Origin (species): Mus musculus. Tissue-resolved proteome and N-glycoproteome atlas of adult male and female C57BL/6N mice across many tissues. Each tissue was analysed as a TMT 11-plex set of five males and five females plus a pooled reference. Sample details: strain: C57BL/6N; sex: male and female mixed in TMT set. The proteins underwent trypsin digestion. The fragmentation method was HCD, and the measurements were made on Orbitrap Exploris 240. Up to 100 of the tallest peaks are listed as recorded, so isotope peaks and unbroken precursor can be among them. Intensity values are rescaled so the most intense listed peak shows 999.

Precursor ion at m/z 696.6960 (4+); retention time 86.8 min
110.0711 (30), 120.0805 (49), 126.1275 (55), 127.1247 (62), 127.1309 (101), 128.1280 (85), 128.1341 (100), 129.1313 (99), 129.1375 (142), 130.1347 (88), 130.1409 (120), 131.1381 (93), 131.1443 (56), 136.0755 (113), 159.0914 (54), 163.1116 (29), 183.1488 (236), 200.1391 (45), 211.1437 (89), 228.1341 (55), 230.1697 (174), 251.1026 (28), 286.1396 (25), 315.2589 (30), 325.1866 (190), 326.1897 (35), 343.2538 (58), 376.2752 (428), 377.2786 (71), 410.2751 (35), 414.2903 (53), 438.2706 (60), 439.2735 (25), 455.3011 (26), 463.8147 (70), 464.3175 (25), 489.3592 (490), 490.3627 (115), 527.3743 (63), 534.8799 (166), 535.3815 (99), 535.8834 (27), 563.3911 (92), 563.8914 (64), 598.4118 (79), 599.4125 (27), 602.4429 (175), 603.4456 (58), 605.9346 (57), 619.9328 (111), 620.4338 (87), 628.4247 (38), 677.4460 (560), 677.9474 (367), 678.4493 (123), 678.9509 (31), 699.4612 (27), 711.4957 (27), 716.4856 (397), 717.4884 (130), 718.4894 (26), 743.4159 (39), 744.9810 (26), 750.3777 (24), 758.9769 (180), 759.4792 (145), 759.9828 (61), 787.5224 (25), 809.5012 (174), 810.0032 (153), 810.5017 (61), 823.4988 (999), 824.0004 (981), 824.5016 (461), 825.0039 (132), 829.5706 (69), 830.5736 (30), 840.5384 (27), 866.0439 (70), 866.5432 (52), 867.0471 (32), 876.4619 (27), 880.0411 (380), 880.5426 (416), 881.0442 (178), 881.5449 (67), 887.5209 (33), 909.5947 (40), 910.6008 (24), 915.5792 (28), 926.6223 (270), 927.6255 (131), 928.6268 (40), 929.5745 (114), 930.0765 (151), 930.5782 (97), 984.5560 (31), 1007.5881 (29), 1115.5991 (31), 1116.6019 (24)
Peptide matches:
  (+229.16)-IALALK(+229.16)GIDYEIVPINLIK(+229.16) (prob. 99%)
PTMs: a TMT 6/10/11-plex tag on the N-terminus, a TMT 6/10/11-plex tag on K6 and a TMT 6/10/11-plex tag on K19
Theoretical neutral mass: 2782.7545 Da
Intensity explained: 90%
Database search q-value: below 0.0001
Protein: Maleylacetoacetate isomerase (Gstz1, Q9WVL0)
Protein's organism: Mus musculus
Observed mass: 2782.755 Da
Labelled peaks: {"126.1275": "reporter", "127.1247": "reporter", "127.1309": "reporter", "128.1280": "reporter", "128.1341": "reporter", "129.1313": "reporter", "129.1375": "reporter", "130.1347": "reporter", "130.1409": "reporter", "131.1381": "reporter", "131.1443": "reporter", "136.0755": "immonium Y", "183.1488": "internal PI-CO", "200.1391": "internal IN-CO", "211.1437": "internal PI", "228.1341": "internal IN", "230.1697": "tag ion", "286.1396": "internal GID", "315.2589": "a1", "325.1866": "internal PIN", "326.1897": "internal PIN 13C", "343.2538": "b1", "376.2752": "y1", "377.2786": "y1 13C", "414.2903": "b2", "438.2706": "internal PINL", "439.2735": "internal PINL 13C", "455.3011": "y6-NH3^2+", "463.8147": "y6^2+", "464.3175": "y6^2+ 13C", "489.3592": "y2", "490.3627": "y2 13C", "527.3743": "b3", "534.8799": "b6^2+", "535.3815": "b6^2+ 13C", "535.8834": "b6^2+ 13C2", "563.3911": "b7^2+", "563.8914": "b7^2+ 13C", "598.4118": "b4", "599.4125": "b4 13C", "602.4429": "y3", "603.4456": "y3 13C", "619.9328": "b8^2+", "620.4338": "b8^2+ 13C", "677.4460": "b9^2+", "677.9474": "b9^2+ 13C", "678.4493": "b9^2+ 13C2", "678.9509": "b9^2+ 13C3", "699.4612": "y4-NH3", "711.4957": "b5", "716.4856": "y4", "717.4884": "y4 13C", "718.4894": "y4 13C2", "758.9769": "b10^2+", "759.4792": "b10^2+ 13C", "759.9828": "b10^2+ 13C2", "823.4988": "b11^2+", "824.0004": "b11^2+ 13C", "824.5016": "b11^2+ 13C2", "825.0039": "b11^2+ 13C3", "829.5706": "y5", "830.5736": "y5 13C", "880.0411": "b12^2+", "880.5426": "b12^2+ 13C", "881.0442": "b12^2+ 13C2", "881.5449": "b12^2+ 13C3", "909.5947": "y6-NH3", "910.6008": "y6-NH3 13C", "926.6223": "y6", "927.6255": "y6 13C", "928.6268": "y6 13C2", "929.5745": "b13^2+", "930.0765": "b13^2+ 13C", "930.5782": "b13^2+ 13C2"}